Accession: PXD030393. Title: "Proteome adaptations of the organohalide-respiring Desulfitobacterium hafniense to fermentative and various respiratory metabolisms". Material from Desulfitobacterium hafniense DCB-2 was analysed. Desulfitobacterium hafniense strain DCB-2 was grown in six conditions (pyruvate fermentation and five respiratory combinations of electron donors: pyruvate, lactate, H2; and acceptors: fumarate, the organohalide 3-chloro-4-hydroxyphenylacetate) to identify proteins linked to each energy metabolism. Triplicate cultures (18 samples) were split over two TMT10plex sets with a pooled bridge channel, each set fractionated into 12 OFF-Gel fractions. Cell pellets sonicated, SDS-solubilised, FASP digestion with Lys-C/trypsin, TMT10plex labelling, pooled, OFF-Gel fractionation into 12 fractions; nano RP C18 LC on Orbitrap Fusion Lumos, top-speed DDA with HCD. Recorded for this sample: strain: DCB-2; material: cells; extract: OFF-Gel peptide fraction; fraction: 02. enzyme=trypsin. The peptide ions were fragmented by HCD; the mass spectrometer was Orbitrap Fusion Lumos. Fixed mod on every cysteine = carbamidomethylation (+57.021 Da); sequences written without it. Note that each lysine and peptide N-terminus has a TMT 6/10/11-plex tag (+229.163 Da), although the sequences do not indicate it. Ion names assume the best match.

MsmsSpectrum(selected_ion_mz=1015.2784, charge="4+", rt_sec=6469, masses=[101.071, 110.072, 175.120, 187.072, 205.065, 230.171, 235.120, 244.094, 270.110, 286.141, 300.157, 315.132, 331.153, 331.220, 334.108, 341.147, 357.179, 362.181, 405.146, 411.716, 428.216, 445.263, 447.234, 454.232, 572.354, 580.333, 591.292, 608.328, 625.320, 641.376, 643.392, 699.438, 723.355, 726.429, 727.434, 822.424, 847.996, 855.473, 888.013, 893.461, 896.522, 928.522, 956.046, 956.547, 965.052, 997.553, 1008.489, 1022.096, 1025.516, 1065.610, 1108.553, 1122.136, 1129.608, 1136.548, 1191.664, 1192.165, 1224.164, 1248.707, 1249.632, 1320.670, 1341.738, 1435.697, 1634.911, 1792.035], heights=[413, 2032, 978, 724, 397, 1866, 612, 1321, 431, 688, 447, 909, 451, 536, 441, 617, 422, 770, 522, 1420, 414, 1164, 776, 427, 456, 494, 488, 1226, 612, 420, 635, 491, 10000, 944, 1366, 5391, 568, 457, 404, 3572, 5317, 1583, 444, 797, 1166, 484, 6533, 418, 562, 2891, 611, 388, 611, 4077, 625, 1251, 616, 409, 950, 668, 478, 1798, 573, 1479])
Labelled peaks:
* 175.120 = y1
* 572.354 = y5
* 643.392 = y6
* 1129.608 = y10
* 928.522 = y15²⁺
* 331.220 = b1
* 445.263 = b2
* 608.328 = b3
* 723.355 = b4
* 822.424 = b5
* 893.461 = b6
* 1008.489 = b7
* 1136.548 = b8
* 1249.632 = b9
* 1320.670 = b10
* 1435.697 = b11
* 726.429 = y7-CH4SO
* 855.473 = y8-CH4SO
* 1065.610 = y10-CH4SO
* 1792.035 = y15-CH4SO
* 896.522 = y15-CH4SO²⁺
* 580.333 = a3
* 1108.553 = a8
* 187.072 = internal-AD
* 205.065 = internal-GM(ox)
* 235.120 = internal-HP
* 244.094 = internal-DQ
* 286.141 = internal-DVA
* 300.157 = internal-LAD
* 315.132 = internal-ADQ
* 334.108 = internal-GM(ox)E
* 357.179 = internal-DQL
* 405.146 = internal-GM(ox)EA
* 428.216 = internal-ADQL
* 727.434 = internal-PNASK
* 101.071 = imm Q
* 110.072 = imm H
* 230.171 = intact tag
Candidates, best first:
1) TNYDVADQLADIGM(ox)EAIHPNASKPLEM(ox)AGINLR, confident
Monoisotopic mass: 4057.0654 Da
Explained intensity: 80%
Taxon: Desulfitobacterium hafniense
Precursor neutral mass: 4057.084 Da
Stretches of unproven order: I12-H18, P19-K23, P24-M27, G29-L32